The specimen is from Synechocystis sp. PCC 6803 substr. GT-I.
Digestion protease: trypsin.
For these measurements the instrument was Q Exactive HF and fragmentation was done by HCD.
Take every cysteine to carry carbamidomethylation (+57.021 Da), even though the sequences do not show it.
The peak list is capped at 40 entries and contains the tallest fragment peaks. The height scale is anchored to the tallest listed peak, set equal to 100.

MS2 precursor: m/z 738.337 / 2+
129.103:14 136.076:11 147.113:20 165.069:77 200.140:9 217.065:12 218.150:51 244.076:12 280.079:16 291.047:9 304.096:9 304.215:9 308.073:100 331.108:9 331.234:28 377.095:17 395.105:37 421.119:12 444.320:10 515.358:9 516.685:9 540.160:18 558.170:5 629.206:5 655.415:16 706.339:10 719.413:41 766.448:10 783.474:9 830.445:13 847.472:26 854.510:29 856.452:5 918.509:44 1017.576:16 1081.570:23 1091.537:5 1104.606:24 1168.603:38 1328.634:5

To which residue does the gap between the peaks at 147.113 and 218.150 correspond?
Gap of 71.037 observed, consistent with residue mass 71.037 for alanine (A).

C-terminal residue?
The residue is lysine (K).

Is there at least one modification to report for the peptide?
Yes. To be listed: oxidation on M1 and oxidation on M8.

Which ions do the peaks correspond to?
| m/z | ion |
|---|---|
| 147.11 | y1 +K |
| 218.15 | y2 +A |
| 331.23 | y3 +I |
| 444.32 | y4 +L |
| 515.36 | y5 +A |
| 719.41 | y7 +GM[+15.9949] |
| 847.47 | y8 +Q |
| 918.51 | y9 +A |
| 1081.57 | y10 +Y |
| 1168.60 | y11 +S |
| 1328.63 | y12 +C |
| 308.07 | b2 +M[+15.9949]C |
| 395.11 | b3 +S |
| 558.17 | b4 +Y |
| 629.21 | b5 +A |
| 129.10 | y1-H2O |
| 200.14 | y2-H2O |
| 655.42 | y7-CH4SO |
| 783.47 | y8-CH4SO |
| 830.45 | y8-NH3 |
| 854.51 | y9-CH4SO |
| 1017.58 | y10-CH4SO |
| 1104.61 | y11-CH4SO |
| 244.08 | b2-CH4SO |
| 331.11 | b3-CH4SO |
| 377.10 | b3-H2O |
| 540.16 | b4-H2O |
| 280.08 | a2 |
| 706.34 | p-CH4SO++ |
| 136.08 | immonium Y |

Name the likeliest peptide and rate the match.
M[+15.9949]CSYAQGM[+15.9949]ALIAK
Confidence: secure, 99%

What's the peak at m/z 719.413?
At m/z 719.413 the ion is y7, which denotes the last 7 residues (GMALIAK), charge 1+.